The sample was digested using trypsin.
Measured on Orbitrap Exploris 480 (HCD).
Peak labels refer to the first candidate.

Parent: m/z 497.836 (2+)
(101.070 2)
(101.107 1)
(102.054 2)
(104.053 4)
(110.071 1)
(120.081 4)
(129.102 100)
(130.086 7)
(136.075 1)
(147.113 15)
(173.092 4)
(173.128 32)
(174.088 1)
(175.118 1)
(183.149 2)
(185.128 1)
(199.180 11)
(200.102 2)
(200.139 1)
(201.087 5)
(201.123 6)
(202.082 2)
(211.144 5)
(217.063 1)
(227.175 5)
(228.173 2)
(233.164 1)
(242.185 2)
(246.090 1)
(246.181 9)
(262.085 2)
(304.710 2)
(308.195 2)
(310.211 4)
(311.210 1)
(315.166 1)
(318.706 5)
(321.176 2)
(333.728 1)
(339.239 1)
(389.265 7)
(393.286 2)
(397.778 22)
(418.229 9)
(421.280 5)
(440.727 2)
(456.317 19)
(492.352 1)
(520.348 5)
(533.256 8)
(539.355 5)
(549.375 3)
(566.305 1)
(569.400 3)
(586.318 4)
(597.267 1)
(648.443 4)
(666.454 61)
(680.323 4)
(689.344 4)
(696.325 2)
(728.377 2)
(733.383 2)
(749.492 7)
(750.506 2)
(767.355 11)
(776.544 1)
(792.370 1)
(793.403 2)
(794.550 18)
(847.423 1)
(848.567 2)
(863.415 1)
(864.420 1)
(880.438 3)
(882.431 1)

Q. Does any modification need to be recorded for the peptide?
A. No.

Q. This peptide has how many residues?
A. Residue count: 9.

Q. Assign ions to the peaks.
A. 147.11 is y1+ +K, 246.18 is y2+ +V, 456.32 is y4+ +PI, 569.40 is y5+ +L, 666.45 is y6+ +P, 333.73 is y6++, 794.55 is y7+ +K, 397.78 is y7++, 201.12 is b2+ +SI, 539.36 is b5+ +KPL, 318.71 is b6++ +P, 749.49 is b7+ +I, 848.57 is b8+ +V, 129.10 is y1-H2O+, 130.09 is y1-NH3+, 389.27 is y7-NH3++, 311.21 is b3-H2O+, 173.13 is a2+, 183.15 is internal-PL-CO, 211.14 is internal-PL, 242.19 is internal-IK, 308.20 is internal-PLP, 310.21 is internal-PIV, 339.24 is internal-IKP, 421.28 is internal-PLPI, 520.35 is internal-PLPIV, 101.11 is imm. K

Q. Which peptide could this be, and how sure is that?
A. SIKPLPIVK [high, 99%]
Probable second peptide in the scan: LLAYDPSSK [z=2] - 227.18 is b2+, 321.18 is y3+, 418.23 is y4+, 533.26 is y5+, 767.36 is y7+, 847.42 is b8+, 880.44 is y8+